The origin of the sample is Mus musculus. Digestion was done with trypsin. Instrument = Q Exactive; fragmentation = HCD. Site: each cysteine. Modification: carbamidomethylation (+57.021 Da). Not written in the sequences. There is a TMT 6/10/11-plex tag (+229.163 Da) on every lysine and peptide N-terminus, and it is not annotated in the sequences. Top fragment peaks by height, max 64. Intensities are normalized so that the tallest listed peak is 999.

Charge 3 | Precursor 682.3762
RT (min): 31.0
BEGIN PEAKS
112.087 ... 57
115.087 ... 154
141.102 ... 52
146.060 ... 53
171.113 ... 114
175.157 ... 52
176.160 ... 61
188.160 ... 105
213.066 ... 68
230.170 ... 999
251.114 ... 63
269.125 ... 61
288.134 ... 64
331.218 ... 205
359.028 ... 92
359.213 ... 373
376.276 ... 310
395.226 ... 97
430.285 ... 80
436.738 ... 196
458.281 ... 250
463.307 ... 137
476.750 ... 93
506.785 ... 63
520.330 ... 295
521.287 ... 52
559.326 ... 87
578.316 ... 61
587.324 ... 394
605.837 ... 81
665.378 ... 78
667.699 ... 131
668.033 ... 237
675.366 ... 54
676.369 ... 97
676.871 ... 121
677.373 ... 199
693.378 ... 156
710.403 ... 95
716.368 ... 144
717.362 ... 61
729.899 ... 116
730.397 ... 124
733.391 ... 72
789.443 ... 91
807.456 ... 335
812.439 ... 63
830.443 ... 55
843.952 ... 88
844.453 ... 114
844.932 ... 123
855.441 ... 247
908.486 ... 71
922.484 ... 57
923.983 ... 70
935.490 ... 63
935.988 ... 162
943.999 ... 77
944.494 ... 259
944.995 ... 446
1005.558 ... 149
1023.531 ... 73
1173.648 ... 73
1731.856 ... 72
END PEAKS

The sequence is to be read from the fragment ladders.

The precursor's neutral mass is 2044.107 Da, given m/z 682.3762 and charge 3+.

The y ladder begins at 19.018 (water plus a proton) and is read from the C-terminus:
y1 376.276: +357.258 = K(+229.16)
y2 463.307: +87.031 = S
y3 520.330: +57.023 = G
y4 710.403: +190.073 = W(+3.99)
y5 807.456: +97.053 = P
y7 1005.558: +198.102 = a gap that may be P + T (this step gives no order)
y9 1173.648: +168.090 = a gap that may be A + P (this step gives no order)
Step from the last y ion to MH+: 871.47 = residues not identified by this step

b ions, from the N-terminus, starting at a proton (1.007):
b1 359.213: +358.206 = E with the terminal +229.16
b2 458.281: +99.068 = V
b3 587.324: +129.043 = E
b4 716.368: +129.044 = E

Given the precursor mass, the b ion at 716.368 and the y ion at 1173.648 break bonds that are 156.11 apart: R

Partial sequence: EVEER[gap 168.090][gap 198.102]PW(+3.99)GSK.

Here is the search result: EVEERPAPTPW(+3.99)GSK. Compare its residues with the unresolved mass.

Gap 168.090 -> PA (168.090)
Gap 198.102 -> PT (198.100)
Its calculated mass is 2044.099 Da, and the precursor gives 2044.107.

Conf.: 90%
Fragment annotation:
112.087: imm(R-17)
230.170: cleaved tag
288.134: int. PW(+3.99)
331.218: a1
359.213: b1
376.276: y1
395.226: y5-18(2+)
430.285: a2
436.738: b5(2+)
458.281: b2
463.307: y2
476.750: b6-17(2+)
520.330: y3
559.326: a3
578.316: y9-18(2+)
587.324: b3
665.378: y10(2+)
676.369: parent-18(3+)
693.378: y4-17
710.403: y4
716.368: b4
729.899: y11(2+)
730.397: y11(2+)+i
789.443: y5-18
807.456: y5
843.952: y13(2+)
844.453: y13(2+)+i
855.441: b5-17
1005.558: y7
1023.531: b7-17
1173.648: y9